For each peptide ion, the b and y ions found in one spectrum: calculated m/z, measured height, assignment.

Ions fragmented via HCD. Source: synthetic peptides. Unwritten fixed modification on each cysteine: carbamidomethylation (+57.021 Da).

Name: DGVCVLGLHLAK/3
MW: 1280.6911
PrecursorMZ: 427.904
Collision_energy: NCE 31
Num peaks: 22
147.113 49 y1
166.121 1 y3++
173.056 35 b2
218.150 18 y2
234.650 8 y4++
272.124 27 b3
291.192 1 y5++
319.703 17 y6++
331.234 13 y3
376.245 42 y7++
425.779 6 y8++
432.155 3 b4
468.293 23 y4
505.794 34 y9++
531.223 3 b5
555.329 3 y10++
581.377 9 y5
638.398 80 y6
751.482 100 y7
850.551 13 y8
951.472 1 b9
1010.582 3 y9

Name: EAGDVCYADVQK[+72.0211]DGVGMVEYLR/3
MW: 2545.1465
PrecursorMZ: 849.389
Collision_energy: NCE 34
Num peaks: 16
175.119 29 y1
201.087 2 b2
258.108 2 b3
288.203 30 y2
373.135 6 b4
451.266 12 y3
472.204 6 b5
580.309 13 y4
679.377 18 y5
810.418 12 y6
867.439 100 y7
966.508 8 y8
1023.529 37 y9
1138.556 36 y10
1338.672 18 y11
1466.731 4 y12

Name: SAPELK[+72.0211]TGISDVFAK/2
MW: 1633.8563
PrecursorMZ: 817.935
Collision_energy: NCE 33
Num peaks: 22
147.113 22 y1
159.076 7 b2
218.150 27 y2
256.129 6 b3
365.218 47 y3
385.172 12 b4
464.287 29 y4
498.256 9 b5
569.311 2 y10++
579.314 10 y5
625.853 2 y11++
666.346 32 y6
698.372 10 b6
738.901 29 y13++
779.430 10 y7
836.451 55 y8
937.499 100 y9
1137.615 47 y10
1250.699 30 y11
1270.652 1 b12
1379.742 12 y12
1476.794 5 y13

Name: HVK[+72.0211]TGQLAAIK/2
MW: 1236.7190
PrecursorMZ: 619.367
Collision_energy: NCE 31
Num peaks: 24
147.113 80 y1
237.135 100 b2
260.197 29 y2
331.234 13 y3
362.193 6 b6++
401.245 3 y8++
402.271 17 y4
418.735 27 b7++
437.251 9 b3
454.253 35 b8++
515.355 4 y5
538.298 12 b4
550.837 2 y10++
595.320 2 b5
643.414 2 y6
700.435 8 y7
723.378 28 b6
801.483 26 y8
836.462 26 b7
907.500 25 b8
978.537 54 b9
1001.599 42 y9
1091.621 12 b10
1100.667 21 y10

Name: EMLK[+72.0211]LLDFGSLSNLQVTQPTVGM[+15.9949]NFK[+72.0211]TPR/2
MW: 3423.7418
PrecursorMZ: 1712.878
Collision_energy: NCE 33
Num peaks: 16
175.119 12 y1
261.090 11 b2
272.172 56 y2
373.219 27 y3
374.174 8 b3
573.336 14 y4
574.291 37 b4
687.375 37 b5
834.447 14 y6
1038.504 56 y8
1045.546 9 b18++
1062.554 10 b8
1119.575 10 b9
1335.673 100 y11
1463.731 12 y12
1564.779 29 y13

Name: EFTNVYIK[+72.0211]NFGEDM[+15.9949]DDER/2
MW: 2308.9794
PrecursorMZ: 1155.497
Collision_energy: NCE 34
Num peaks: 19
175.119 35 y1
277.118 25 b2
304.162 100 y2
378.166 7 b3
419.188 39 y3
492.209 18 b4
534.215 10 y4
591.277 25 b5
681.251 22 y5
754.341 8 b6
796.278 10 y6
867.425 4 b7
925.320 6 y7
982.342 38 y8
1129.410 27 y9
1243.453 36 y10
1443.569 43 y11
1556.653 15 y12
1719.717 17 y13

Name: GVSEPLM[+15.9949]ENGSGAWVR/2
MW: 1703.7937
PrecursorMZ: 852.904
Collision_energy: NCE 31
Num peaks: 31
157.097 39 b2
175.119 27 y1
244.129 22 b3
274.187 11 y2
373.172 7 b4
460.267 15 y3
470.225 3 b5
531.304 3 y4
561.753 4 y10++
583.309 2 b6
588.325 13 y5
618.296 3 y11++
666.822 100 y12++
675.357 11 y6
730.344 3 b7
731.343 1 y13++
732.379 23 y7
774.859 1 y14++
846.422 29 y8
973.430 1 b9
975.464 37 y9
1030.451 1 b10
1117.483 1 b11
1122.500 26 y10
1235.584 8 y11
1245.542 2 b13
1332.636 48 y12
1431.621 1 b14
1461.679 1 y13
1530.689 2 b15
1548.711 1 y14

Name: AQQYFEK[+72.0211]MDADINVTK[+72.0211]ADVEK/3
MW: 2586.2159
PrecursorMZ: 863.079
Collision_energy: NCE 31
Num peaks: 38
147.113 16 y1
200.103 11 b2
276.155 7 y2
328.162 13 b3
375.224 4 y3
381.206 3 y6++
431.729 4 y7++
481.264 3 y8++
490.251 9 y4
491.225 10 b4
561.288 12 y5
594.827 1 y10++
607.263 1 b9++
638.293 6 b5
642.782 1 b10++
652.341 1 y11++
745.373 1 y13++
761.404 9 y6
767.336 3 b6
810.893 1 y14++
813.859 1 b13++
862.452 100 y7
961.520 11 y8
967.452 8 b7
1075.563 18 y9
1098.492 2 b8
1156.541 1 b19++
1188.647 2 y10
1213.519 3 b9
1258.597 1 y20++
1284.557 1 b10
1303.674 1 y11
1374.711 1 y12
1399.583 4 b11
1489.738 1 y13
1512.667 1 b12
1620.779 1 y14
1626.710 1 b13

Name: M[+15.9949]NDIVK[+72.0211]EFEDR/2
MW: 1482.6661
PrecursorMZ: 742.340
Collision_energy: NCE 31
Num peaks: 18
175.119 100 y1
262.086 19 b2
290.146 5 y2
377.113 23 b3
395.194 6 b6++
419.188 9 y3
448.211 7 y6++
490.197 13 b4
554.288 5 y8++
566.257 12 y4
611.801 2 y9++
655.284 5 b10++
695.299 13 y5
895.416 29 y6
994.484 40 y7
1065.492 2 b8
1107.568 25 y8
1336.638 9 y10